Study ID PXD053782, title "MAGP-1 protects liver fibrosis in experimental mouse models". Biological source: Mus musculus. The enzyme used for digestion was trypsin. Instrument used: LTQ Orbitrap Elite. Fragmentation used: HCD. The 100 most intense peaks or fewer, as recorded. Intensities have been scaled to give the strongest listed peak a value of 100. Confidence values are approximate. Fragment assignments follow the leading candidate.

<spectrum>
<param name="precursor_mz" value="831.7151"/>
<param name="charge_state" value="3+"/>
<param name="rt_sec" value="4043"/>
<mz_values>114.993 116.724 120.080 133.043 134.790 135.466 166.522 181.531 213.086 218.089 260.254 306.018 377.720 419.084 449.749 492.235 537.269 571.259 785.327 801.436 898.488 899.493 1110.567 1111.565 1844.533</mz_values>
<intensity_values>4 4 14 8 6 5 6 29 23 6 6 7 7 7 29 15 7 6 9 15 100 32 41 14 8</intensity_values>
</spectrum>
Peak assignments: 898.488 = y8 | 1110.567 = y10 | 899.493 = y8 M+1 | 449.749 = y8 2+ | 213.086 = internal PD | 801.436 = y7 | 492.235 = y4 | 1111.565 = y10 M+1 | 120.080 = immonium F | 785.327 = b8-H2O | 133.043 = immonium C(cam)
ID: MGFGPDPTFSSC[+57.0215]VPDPPVISEEK 60%
Neutral mass: 2492.123 Da